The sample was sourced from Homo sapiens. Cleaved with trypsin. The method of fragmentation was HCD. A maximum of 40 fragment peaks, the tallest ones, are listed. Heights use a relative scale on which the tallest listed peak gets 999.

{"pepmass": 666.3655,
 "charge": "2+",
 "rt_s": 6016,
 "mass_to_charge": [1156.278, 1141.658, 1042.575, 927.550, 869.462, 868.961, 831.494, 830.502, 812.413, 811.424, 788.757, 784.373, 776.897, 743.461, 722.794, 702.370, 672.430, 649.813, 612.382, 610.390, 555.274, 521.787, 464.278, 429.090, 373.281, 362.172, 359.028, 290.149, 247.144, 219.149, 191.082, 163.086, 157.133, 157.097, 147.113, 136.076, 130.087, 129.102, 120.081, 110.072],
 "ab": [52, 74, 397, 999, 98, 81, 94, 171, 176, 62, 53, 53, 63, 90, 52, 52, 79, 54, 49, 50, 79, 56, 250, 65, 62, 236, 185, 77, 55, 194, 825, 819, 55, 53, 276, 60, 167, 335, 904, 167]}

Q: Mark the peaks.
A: 147.113 y1 +K, 373.281 y3 +LL, 672.430 y6 +ALD, 743.461 y7 +A, 830.502 y8 +S, 927.550 y9 +P, 464.278 y9++, 1042.575 y10 +D, 521.787 y10++, 1141.658 y11 +V, 191.082 b1 +[+43.0058]-F, 290.149 b2 +V, 129.102 y1-H2O, 130.087 y1-NH3, 163.086 a1, 555.274 internal PSAALD, 120.081 imm. F

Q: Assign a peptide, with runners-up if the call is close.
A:
#1 [+43.0058]-FVDPSAALDLLK - almost certain

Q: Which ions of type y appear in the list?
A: y1, y3, y6, y7, y8, y9, y10 and y11.